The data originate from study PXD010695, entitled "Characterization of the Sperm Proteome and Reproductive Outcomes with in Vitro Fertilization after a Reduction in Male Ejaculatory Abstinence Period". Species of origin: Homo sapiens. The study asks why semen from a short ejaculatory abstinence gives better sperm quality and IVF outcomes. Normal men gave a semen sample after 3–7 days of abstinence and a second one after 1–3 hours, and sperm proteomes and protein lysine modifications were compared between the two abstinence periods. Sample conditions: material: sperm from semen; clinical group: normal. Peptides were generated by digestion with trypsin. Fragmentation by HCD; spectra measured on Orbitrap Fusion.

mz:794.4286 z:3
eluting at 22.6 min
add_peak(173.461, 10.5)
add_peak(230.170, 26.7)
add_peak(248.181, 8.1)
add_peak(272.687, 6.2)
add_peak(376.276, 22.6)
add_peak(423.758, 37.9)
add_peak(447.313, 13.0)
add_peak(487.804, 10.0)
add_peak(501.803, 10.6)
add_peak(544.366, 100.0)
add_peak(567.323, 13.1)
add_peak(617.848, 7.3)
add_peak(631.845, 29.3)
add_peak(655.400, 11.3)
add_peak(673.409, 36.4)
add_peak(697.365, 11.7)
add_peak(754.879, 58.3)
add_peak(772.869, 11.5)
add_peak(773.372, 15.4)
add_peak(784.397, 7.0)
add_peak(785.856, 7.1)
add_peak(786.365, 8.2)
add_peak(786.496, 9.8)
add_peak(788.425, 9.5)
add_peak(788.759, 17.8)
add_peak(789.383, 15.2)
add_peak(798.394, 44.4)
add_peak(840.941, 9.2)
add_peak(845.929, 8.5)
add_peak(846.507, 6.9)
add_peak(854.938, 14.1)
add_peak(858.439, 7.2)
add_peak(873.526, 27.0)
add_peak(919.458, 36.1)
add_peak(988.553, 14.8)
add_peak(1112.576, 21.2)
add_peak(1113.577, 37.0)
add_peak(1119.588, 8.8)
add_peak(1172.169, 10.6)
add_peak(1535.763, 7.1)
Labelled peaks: y1 at 376.276 | y2 at 447.313 | y3 at 544.366 | y3 2+ at 272.687 | y4 at 673.409 | y5 at 786.496 | y6 at 873.526 | y7 at 988.553 | y8 at 1119.588 | y12 at 1535.763 | b4 at 846.507 | b4 2+ at 423.758 | b6 2+ at 501.803 | b7 2+ at 567.323 | b8 2+ at 631.845 | b9 2+ at 697.365 | b10 2+ at 754.879 | b11 2+ at 798.394 | b12 2+ at 854.938 | b13 2+ at 919.458 | y4-H2O at 655.400 | b11-H2O 2+ at 789.383 | b12-H2O 2+ at 845.929 | parent-H2O 3+ at 788.425 | parent-NH3 3+ at 788.759 | tag ion at 230.170
Rank 1: (+229.16)-SGK(+229.16)DGVMEMN(+0.98)SIEPAK(+229.16) (very strong)
Modifications: a TMT 6/10/11-plex tag on the N-terminus, a TMT 6/10/11-plex tag on K3, deamidation on N10 and a TMT 6/10/11-plex tag on K16
Formula: C93[13C]12H176N21[15N]3O33S2
Calculated mass: 2380.2587 Da
Error: +2.2 ppm
Share of listed intensity explained: 78%
Bond coverage: 11 of 15
Species: Homo sapiens
Precursor neutral mass: 2380.264 Da
Residues whose order the peaks leave open: S1-D4, G5-V6